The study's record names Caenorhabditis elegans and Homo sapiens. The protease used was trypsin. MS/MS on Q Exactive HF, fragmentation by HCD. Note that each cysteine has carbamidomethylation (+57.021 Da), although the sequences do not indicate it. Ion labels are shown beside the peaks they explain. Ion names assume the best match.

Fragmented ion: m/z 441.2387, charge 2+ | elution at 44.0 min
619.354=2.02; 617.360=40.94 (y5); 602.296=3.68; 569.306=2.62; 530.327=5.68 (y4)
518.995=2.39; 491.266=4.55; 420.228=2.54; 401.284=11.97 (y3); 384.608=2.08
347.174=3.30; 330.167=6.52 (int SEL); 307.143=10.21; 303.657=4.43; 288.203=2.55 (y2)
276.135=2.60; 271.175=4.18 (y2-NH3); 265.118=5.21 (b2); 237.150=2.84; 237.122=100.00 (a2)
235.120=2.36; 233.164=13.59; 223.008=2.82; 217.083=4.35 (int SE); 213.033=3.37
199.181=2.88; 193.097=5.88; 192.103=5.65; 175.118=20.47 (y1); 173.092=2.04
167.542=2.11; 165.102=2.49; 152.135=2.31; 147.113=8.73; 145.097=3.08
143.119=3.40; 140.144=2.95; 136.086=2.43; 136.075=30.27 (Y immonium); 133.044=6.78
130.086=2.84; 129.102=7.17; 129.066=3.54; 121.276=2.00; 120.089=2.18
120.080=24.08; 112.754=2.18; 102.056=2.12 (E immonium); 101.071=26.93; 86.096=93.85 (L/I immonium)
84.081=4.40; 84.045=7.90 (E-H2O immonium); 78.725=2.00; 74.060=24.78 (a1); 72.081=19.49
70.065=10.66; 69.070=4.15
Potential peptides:
1. TYSELLR - 0.99
PTMs: none
Explained intensity: 61%
Bonds covered: 5 of 6
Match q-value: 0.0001
Source protein: Tubulin polyglutamylase complex subunit 1 (TPGS1, Q6ZTW0)
Position in protein: 142-148
Protein's organism: Homo sapiens
Measured neutral mass: 880.463 Da